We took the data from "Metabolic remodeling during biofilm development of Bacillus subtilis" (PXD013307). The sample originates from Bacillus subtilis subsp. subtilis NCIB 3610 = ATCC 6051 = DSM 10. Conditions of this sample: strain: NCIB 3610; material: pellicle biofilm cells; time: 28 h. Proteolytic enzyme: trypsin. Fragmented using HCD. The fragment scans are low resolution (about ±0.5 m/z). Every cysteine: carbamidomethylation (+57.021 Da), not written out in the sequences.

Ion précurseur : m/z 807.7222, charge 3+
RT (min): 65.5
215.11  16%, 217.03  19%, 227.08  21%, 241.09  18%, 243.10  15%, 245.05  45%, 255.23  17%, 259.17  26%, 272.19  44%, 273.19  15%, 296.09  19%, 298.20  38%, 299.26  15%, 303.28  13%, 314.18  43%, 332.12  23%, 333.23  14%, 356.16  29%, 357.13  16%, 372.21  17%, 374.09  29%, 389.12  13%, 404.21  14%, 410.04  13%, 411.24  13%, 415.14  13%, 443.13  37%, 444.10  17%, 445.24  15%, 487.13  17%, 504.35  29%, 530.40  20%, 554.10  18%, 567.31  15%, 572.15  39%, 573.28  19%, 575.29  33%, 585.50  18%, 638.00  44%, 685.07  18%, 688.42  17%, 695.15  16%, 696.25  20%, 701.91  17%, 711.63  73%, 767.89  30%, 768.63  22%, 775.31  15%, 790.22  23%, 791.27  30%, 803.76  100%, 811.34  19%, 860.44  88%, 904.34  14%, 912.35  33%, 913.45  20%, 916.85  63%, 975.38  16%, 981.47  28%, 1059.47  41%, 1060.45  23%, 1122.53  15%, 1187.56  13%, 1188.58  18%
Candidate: ESDEELLALFSQFTDEYTKR
How sure: 99%
Modifications: none
Molecular formula: C107H161N25O39
Error: +2.6 ppm
Bonds covered: 16 of 19
Source protein: Porphobilinogen deaminase (hemC, P16616)
Observed mass: 2420.145 Da
Annotation:
217.03  b2
303.28  y2
332.12  b3
404.21  y3
443.13  b4-18
567.31  y4
572.15  b5-18
573.28  b5-18 13C
638.00  y10(2+)
696.25  y5
711.63  y11(2+)
767.89  y12(2+)
803.76  y13(2+)
811.34  y6
912.35  y7
913.45  y7 13C
916.85  y15(2+)
981.47  y16(2+)
1059.47  y8
1060.45  y8 13C
1187.56  y9